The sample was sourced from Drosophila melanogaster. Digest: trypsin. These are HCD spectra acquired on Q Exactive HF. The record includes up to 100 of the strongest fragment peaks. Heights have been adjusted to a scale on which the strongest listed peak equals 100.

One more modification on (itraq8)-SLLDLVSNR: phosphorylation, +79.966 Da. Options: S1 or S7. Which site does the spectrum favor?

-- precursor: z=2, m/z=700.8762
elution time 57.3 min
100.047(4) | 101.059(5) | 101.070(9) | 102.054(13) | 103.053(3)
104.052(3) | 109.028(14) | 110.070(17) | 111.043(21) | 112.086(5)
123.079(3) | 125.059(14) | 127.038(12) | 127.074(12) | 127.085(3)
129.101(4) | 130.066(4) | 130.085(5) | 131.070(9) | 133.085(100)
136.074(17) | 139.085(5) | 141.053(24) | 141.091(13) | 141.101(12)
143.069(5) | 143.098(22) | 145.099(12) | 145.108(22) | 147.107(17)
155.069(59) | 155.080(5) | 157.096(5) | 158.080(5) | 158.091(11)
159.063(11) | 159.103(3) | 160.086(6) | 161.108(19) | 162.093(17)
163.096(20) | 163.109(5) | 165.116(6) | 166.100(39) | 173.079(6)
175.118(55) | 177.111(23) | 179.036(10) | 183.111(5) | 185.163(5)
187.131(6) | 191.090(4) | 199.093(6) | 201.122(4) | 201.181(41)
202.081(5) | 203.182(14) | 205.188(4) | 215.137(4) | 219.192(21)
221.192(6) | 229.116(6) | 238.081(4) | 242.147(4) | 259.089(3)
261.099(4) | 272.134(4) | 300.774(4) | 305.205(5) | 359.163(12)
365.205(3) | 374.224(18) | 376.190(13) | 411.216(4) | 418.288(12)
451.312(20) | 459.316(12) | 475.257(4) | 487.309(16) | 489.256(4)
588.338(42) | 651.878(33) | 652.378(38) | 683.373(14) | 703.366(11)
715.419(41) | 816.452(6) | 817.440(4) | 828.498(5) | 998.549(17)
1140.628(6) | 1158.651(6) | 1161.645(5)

The modified residue is S1: (itraq8)-S(ph)LLDLVSNR. Putting the modification on S1 matches y3 at 376.190, y5 at 588.338 and y6 at 703.366; putting it on S7 does not.

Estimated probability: 0.99
Fragment matches: 112.086 Imm-R-NH3; 158.091 y1-NH3; 175.118 y1; 272.134 y2-NH3; 359.163 y3-NH3; 376.190 y3; 475.257 y4; 487.309 b2-H3PO4; 588.338 y5; 651.878 p-H3PO4^2+; 652.378 p-H3PO4^2+ isotope; 703.366 y6; 715.419 b4-H3PO4; 816.452 y7; 828.498 b5-H3PO4